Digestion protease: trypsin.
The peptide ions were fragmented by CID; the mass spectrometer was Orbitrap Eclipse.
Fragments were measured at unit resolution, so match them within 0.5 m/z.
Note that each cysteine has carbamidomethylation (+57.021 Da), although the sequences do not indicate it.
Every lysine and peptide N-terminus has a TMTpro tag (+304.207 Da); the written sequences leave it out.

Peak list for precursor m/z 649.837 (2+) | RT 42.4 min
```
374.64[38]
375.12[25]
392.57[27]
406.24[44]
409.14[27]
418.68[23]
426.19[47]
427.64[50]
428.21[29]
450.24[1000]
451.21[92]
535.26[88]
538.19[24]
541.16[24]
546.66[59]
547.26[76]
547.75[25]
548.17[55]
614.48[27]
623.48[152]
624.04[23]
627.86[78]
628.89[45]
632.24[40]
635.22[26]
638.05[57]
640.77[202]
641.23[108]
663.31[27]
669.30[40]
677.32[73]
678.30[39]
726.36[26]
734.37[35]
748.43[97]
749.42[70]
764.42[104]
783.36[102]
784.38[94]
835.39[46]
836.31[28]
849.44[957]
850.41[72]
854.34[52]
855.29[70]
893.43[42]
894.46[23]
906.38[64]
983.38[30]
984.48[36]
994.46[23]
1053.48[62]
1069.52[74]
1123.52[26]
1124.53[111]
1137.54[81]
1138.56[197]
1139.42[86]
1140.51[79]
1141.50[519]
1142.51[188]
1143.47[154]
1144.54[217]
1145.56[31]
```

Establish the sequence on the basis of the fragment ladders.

Precursor m/z 649.837 at 2+ works out to 1297.659 Da neutral mass.

y fragments, read from the C-terminus, starting with one water and one proton (19.018):
y ion 450.24: +431.22 = a stretch that the mass alone does not identify
y ion 764.42: +314.18 = a gap that could be Q + W
y ion 893.43: +129.01 = E
From the final y ion to the whole peptide (MH+): 405.24 = T with the terminal +304.21

Beginning at a proton (1.007), read the b ions from the N-terminus:
b1 406.24: +405.23 = T with the terminal +304.21
b2 535.26: +129.02 = E
b3 663.31: +128.05 = Q
b4 734.37: +71.06 = A
b5 849.44: +115.07 = D
b6 906.38: +56.94 = G
b7 1053.48: +147.10 = F
b8 1124.53: +71.05 = A
The whole peptide (MH+ - H2O) lies 156.13 above the last b ion, matching R

Matched peptide: TEQADGFAR. Calculated mass: 1297.659 Da.

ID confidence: 99%
Assigned peaks:
mz,ion
406.24,b1+
450.24,y4+
451.21,y4+ 13C
535.26,b2+
547.26,y5-H2O+
640.77,precursor-H2O++
663.31,b3+
734.37,b4+
764.42,y7+
849.44,b5+
850.41,b5+ 13C
893.43,y8+
894.46,y8+ 13C
906.38,b6+
1053.48,b7+
1124.53,b8+